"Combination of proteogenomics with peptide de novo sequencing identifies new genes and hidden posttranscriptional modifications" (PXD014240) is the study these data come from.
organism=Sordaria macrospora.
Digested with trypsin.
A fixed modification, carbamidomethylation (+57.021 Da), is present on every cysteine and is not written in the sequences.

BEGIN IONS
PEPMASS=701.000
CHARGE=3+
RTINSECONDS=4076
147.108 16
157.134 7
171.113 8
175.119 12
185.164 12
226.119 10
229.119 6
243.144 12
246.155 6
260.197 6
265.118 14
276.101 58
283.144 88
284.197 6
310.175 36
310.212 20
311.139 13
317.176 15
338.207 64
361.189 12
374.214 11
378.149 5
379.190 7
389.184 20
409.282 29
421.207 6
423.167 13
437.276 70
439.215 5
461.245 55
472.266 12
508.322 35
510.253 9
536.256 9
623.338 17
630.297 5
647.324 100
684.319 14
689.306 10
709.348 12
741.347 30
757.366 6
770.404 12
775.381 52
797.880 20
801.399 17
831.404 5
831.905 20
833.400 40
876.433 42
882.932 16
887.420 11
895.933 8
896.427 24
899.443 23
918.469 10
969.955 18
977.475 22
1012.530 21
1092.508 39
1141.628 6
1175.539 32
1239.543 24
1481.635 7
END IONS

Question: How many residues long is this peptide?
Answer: It has 16 residues.

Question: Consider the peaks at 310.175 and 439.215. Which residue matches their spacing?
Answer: The gap equals 129.040 and corresponds to glutamate (E), which has a residue mass of 129.043.

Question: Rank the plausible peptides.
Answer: {"YFEYENDKLEFLAEYK": "very high, 99%"}

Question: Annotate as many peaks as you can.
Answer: y2 = 310.175; y3 = 439.215; y4 = 510.253; y5 = 623.338; y6 = 770.404; y7 = 899.443; y8 = 1012.530; y13++ = 831.404; y14++ = 895.933; b2 = 311.139; b14++ = 896.427; y3-H2O = 421.207; y12-NH3++ = 741.347; b14-H2O++ = 887.420; a2 = 283.144

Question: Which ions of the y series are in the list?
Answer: y2, y3, y4, y5, y6, y7, y8, y13 and y14.

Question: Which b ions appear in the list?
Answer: b2 and b14.

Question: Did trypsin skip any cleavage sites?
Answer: Yes; the enzyme missed 1, after K8.